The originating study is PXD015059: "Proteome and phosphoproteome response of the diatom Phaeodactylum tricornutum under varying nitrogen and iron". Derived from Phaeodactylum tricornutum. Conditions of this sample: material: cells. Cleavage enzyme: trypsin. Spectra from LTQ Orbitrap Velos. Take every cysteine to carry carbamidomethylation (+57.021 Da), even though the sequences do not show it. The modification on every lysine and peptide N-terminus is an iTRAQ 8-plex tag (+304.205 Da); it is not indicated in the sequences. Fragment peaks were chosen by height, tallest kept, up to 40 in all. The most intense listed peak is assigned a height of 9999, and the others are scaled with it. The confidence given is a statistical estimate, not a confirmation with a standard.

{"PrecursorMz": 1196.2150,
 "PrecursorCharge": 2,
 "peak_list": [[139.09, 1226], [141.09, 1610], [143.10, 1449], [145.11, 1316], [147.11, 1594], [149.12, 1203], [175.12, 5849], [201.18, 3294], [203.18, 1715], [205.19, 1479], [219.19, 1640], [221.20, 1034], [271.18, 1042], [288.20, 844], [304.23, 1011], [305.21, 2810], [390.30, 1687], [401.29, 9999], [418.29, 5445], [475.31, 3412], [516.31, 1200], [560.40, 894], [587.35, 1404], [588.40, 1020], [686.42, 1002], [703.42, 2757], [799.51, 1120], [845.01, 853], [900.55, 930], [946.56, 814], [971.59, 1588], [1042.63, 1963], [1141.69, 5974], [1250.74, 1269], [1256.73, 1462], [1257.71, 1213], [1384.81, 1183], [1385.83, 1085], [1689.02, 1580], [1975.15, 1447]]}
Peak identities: 175.12: y1+ | 288.20: y2+ | 401.29: y3+ | 516.31: y4+ | 587.35: y5+ | 686.42: y6+ | 799.51: y7+ | 900.55: y8+ | 971.59: y9+ | 1042.63: y10+ | 1141.69: y11+ | 1256.73: y12+ | 1689.02: y13+ | 845.01: y13++ | 418.29: b1+ | 475.31: b2+ | 588.40: b3+ | 703.42: b4+ | 1250.74: b6+ | 271.18: y2-NH3+ | 390.30: a1+ | 560.40: a3+
Peptide call: IGLDKDVAATLVADLIR (99%)
Mods: only the fixed ones
Monoisotopic mass: 2390.4358 Da
Precursor error: -8.5 ppm
Bond coverage: 16 of 16
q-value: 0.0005
Source protein: NAD(P)(+) transhydrogenase (Si-specific) (PHATRDRAFT_45428, B7FXN2)
Observed mass: 2390.415 Da